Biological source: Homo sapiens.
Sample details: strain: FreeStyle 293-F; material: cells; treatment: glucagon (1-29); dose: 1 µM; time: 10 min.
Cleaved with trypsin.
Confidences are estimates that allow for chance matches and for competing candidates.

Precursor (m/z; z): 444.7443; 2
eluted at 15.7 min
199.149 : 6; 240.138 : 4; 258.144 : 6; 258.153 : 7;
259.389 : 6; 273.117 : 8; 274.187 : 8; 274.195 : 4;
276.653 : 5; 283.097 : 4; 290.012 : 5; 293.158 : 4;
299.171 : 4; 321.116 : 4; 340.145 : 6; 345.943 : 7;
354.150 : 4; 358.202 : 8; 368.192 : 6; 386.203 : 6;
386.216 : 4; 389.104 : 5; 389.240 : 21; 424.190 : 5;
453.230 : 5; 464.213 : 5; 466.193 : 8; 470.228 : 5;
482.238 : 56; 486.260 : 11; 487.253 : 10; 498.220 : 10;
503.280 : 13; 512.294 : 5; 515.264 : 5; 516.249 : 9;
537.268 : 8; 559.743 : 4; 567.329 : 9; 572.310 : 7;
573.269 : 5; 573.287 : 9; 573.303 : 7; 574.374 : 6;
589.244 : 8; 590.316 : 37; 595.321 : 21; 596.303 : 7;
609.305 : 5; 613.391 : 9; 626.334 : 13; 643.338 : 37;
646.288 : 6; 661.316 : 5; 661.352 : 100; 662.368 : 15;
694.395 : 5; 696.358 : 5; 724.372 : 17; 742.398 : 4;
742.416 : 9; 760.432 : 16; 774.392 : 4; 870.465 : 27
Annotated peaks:
* 389.240 = y3
* 503.280 = y4
* 590.316 = y5
* 661.352 = y6
* 299.171 = b3
* 386.203 = b4
* 258.144 = y2-H2O
* 486.260 = y4-NH3
* 572.310 = y5-H2O
* 573.287 = y5-NH3
* 643.338 = y6-H2O
* 742.416 = y7-H2O
* 368.192 = b4-H2O
* 482.238 = b5-H2O
* 595.321 = b6-H2O
* 596.303 = b6-NH3
* 724.372 = b7-H2O
* 273.117 = internal ASN
Putative peptide: QVASNLEK (confident)
Elemental formula: C37H65N11O14
Calculated monoisotopic mass: 887.4712 Da
Precursor error: +3.1 ppm
Intensity explained: 54%
Backbone bonds with an ion: 4 of 7
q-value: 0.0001
Precursor neutral mass: 887.474 Da
Order taken from the database: Q1-V2, L6-K8